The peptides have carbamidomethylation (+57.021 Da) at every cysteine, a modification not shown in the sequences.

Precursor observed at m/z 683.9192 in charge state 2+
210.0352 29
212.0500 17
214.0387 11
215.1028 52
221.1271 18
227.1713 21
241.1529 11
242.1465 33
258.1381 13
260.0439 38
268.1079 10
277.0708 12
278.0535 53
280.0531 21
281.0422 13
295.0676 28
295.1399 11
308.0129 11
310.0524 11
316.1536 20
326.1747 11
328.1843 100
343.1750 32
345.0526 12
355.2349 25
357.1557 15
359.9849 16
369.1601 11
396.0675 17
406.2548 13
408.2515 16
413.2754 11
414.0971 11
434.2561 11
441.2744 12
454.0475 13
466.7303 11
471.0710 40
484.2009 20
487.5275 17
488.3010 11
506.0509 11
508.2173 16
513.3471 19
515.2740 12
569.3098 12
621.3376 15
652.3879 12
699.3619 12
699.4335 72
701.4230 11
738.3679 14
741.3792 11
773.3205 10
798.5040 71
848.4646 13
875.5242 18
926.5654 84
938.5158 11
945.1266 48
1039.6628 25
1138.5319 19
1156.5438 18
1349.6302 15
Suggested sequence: DVLIQVPVGTVVK 90%
PTMs: none; Elemental formula: C63H111N15O18; Calculated monoisotopic mass: 1365.8232 Da; Precursor mass error: +0.5 ppm; Bond coverage: 5 of 12; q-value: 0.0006; Precursor neutral mass: 1365.824 Da
Fragment matches: 215.1028 b2+, 328.1843 b3+, 355.2349 int. LIQ, 413.2754 a4+, 441.2744 b4+, 699.4335 y7+, 798.5040 y8+, 926.5654 y9+, 1039.6628 y10+

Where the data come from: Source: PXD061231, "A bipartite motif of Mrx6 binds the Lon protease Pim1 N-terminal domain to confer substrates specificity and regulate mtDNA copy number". This one is from Saccharomyces cerevisiae. Conditions of this sample: material: mitochondria. The protease used was trypsin. Measured on impact II. Charge deconvolution was applied to those fragments whose charge was readable.